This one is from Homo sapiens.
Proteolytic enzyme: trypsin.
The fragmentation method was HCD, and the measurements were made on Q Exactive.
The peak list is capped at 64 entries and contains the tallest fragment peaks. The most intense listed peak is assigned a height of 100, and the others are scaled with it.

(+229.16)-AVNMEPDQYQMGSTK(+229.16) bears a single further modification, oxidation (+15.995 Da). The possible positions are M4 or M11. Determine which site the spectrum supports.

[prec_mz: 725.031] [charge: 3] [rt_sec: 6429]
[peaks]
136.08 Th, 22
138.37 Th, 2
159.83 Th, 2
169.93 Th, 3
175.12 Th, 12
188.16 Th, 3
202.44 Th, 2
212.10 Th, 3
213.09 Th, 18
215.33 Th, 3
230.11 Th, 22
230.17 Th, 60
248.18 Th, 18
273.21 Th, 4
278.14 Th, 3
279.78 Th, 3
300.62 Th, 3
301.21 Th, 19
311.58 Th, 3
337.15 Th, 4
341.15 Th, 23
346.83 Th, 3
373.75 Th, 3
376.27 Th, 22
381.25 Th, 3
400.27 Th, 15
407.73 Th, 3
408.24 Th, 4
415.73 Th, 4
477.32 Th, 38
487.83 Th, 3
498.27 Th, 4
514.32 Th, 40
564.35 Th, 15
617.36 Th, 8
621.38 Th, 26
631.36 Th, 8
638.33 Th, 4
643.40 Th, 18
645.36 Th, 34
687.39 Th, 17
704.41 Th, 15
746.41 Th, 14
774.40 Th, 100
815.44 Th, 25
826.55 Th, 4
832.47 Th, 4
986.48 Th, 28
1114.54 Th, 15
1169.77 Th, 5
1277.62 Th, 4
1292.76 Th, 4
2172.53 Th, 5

The signal assigned to b4+ at 645.36, b5+ at 774.40 and b7+ at 986.48 is compatible with M11 and not with M4. Modification site M11, peptide (+229.16)-AVNMEPDQYQM(+15.99)GSTK(+229.16).

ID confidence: 0.90
Peaks accounted for: 376.27 [y1+], 477.32 [y2+], 564.35 [y3+], 621.38 [y4+], 301.21 [b1+], 400.27 [b2+], 514.32 [b3+], 645.36 [b4+], 774.40 [b5+], 986.48 [b7+], 1114.54 [b8+], 704.41 [y5-CH4SO+], 832.47 [y6-CH4SO+], 273.21 [a1+], 617.36 [a4+], 746.41 [a5+], 213.09 [internal PD], 341.15 [internal PDQ], 136.08 [imm. Y], 230.17 [whole tag]